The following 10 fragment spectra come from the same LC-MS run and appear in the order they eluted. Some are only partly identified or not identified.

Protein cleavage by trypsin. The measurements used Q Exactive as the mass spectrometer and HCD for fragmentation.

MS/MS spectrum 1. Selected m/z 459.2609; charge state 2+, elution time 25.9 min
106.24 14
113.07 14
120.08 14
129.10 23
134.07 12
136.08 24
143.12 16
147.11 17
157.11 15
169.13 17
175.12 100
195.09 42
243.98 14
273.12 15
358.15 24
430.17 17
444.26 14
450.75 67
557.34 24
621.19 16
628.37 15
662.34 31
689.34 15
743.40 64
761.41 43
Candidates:
1) RVTSIADR	95%
Peak assignments: 157.11 is y1-H2O; 175.12 is y1; 273.12 is y2-NH3; 444.26 is b4; 450.75 is precursor-NH3^2; 557.34 is b5; 628.37 is b6; 662.34 is y6; 743.40 is b7; 761.41 is y7

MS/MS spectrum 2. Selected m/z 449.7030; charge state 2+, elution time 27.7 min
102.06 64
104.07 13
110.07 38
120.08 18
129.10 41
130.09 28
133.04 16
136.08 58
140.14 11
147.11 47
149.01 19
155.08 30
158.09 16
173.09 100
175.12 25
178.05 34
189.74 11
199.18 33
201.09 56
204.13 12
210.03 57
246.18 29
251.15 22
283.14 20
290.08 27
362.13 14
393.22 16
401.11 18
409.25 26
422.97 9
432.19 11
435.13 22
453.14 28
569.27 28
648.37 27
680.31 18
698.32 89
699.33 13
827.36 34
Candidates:
1) AEEC[Carbamidomethyl]YVK	98%
Peak assignments: 102.06 is immonium E; 129.10 is y1-H2O; 130.09 is y1-NH3; 133.04 is immonium C(cam); 136.08 is immonium Y; 147.11 is y1; 173.09 is a2; 201.09 is b2; 246.18 is y2; 290.08 is internal-EC[Carbamidomethyl]; 409.25 is y3; 435.13 is internal-EC[Carbamidomethyl]Y-H2O; 453.14 is internal-EC[Carbamidomethyl]Y; 569.27 is y4; 680.31 is y5-H2O; 698.32 is y5; 827.36 is y6

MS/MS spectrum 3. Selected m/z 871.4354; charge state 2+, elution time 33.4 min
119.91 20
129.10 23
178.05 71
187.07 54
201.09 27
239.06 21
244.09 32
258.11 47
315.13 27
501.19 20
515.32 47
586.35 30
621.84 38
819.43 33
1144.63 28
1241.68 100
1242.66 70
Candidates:
1) DAAENPDDVTKAPTAVK	90%
Peak assignments: 129.10 is y1-H2O; 187.07 is b2; 201.09 is internal-AE; 244.09 is internal-EN; 258.11 is b3; 315.13 is internal-AEN; 501.19 is b5; 515.32 is y5; 586.35 is y6; 1144.63 is y11; 1241.68 is y12

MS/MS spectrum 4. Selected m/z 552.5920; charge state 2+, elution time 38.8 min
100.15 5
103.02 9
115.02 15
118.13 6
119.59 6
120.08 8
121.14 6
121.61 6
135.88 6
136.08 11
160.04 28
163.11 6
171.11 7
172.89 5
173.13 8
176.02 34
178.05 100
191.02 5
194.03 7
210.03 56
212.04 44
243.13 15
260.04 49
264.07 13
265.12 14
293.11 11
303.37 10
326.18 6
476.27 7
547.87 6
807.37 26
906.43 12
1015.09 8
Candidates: no confident match

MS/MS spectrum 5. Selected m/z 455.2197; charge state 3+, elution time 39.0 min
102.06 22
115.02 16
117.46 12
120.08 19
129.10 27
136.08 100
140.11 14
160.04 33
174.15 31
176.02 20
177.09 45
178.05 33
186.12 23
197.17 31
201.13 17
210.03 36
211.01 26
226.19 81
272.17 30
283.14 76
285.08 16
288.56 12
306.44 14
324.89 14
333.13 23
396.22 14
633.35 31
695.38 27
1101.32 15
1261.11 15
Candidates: unknown

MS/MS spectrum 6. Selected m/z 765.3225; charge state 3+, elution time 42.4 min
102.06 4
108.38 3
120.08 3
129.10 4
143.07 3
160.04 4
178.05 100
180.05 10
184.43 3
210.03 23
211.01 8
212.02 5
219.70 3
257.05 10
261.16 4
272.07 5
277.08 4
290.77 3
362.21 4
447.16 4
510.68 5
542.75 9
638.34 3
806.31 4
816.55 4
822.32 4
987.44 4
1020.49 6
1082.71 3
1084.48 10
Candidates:
1) EC[Carbamidomethyl]EM[Oxidation]EIETATPM[Oxidation]SDYLTNK	90%
Peak assignments: 102.06 is a1; 129.10 is y1-H2O; 261.16 is y2; 272.07 is b2-H2O; 362.21 is y3; 542.75 is y9^2; 638.34 is y5; 987.44 is y8; 1084.48 is y9

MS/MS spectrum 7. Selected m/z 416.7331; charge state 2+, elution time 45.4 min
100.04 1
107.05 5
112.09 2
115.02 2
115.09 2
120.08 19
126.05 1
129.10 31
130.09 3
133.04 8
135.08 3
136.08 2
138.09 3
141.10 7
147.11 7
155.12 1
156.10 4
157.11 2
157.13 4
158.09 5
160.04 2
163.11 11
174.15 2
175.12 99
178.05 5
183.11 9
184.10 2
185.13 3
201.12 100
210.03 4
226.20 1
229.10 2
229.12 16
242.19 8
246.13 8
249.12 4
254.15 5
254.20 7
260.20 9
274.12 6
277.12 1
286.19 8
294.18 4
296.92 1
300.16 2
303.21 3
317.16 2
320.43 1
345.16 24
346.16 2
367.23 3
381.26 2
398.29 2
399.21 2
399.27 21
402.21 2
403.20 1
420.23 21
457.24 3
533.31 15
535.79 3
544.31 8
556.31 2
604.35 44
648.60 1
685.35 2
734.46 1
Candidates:
1) DLAIC[Carbamidomethyl]IK	85%
2) other	15%
Peak assignments: 129.10 is y1-H2O; 130.09 is y1-NH3; 133.04 is immonium C(cam); 147.11 is y1; 201.12 is a2; 229.12 is b2; 242.19 is y2-H2O; 260.20 is y2; 300.16 is b3; 345.16 is internal-AIC[Carbamidomethyl]; 403.20 is y3-NH3; 420.23 is y3; 533.31 is y4; 604.35 is y5

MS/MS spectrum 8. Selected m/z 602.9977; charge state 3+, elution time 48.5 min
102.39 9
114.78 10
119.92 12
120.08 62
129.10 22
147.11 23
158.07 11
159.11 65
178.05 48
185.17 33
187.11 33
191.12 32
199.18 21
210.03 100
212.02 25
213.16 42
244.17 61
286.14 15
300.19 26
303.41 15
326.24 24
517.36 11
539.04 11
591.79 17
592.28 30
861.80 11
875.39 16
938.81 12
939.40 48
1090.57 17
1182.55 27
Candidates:
1) SVLVLIPLQSM[Oxidation]HNDPK	85%
2) other	15%
Peak assignments: 129.10 is y1-H2O; 147.11 is y1; 159.11 is a2; 187.11 is b2; 244.17 is y2; 300.19 is b3; 326.24 is internal-LVL; 591.79 is y10^2; 592.28 is y5-H2O; 1182.55 is y10

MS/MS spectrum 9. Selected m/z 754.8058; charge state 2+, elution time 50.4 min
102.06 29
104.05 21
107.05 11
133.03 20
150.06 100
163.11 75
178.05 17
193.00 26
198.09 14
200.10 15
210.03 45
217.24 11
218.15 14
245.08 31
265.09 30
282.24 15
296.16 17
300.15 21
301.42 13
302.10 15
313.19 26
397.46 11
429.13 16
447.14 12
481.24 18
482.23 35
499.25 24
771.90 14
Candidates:
1) QALADIEDSDEGDM	90%
Peak assignments: 102.06 is immonium E; 104.05 is immonium M; 150.06 is y1; 200.10 is b2; 245.08 is internal-ED; 265.09 is y2; 296.16 is b3-NH3; 300.15 is internal-LAD; 302.10 is internal-DEG; 313.19 is b3; 447.14 is internal-EDSD; 481.24 is b5-H2O; 482.23 is b5-NH3; 499.25 is b5

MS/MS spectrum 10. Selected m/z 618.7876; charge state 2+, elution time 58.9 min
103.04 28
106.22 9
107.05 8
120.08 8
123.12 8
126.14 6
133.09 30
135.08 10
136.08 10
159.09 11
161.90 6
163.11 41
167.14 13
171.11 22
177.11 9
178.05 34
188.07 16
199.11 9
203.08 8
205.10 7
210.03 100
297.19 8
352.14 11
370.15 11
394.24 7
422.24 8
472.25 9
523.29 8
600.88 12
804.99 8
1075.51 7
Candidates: unknown